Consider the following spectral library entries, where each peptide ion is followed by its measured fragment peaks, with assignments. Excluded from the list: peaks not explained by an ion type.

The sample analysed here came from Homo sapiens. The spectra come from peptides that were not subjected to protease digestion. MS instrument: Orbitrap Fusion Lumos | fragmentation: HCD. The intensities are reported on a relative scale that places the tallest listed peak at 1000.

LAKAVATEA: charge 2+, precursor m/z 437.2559
157.133 | 262 a2; 171.113 | 101 int AV; 185.128 | 161 b2;
201.087 | 1000 y2-H2O; 203.102 | 129 int TE-CO; 213.087 | 97 int TE-H2O;
219.098 | 109 y2; 231.097 | 230 int TE; 370.246 | 188 int AKAV;
384.260 | 187 b4; 455.335 | 90 a5; 483.329 | 242 b5;
554.367 | 298 b6; 637.403 | 473 b7-H2O; 655.414 | 352 b7;
671.377 | 143 y7-H2O; 689.383 | 156 y7; 760.421 | 147 y8;
784.457 | 118 b8
Chance of being right: 99%

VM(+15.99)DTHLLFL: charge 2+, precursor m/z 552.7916
120.081 | 992 immonium F; 132.102 | 458 y1; 279.170 | 693 y2;
357.168 | 626 b6++; 413.714 | 360 b7++; 467.224 | 169 int DTHL;
600.242 | 483 b5; 685.335 | 166 a6; 713.327 | 677 b6;
826.412 | 1000 b7
Chance of being right: 95%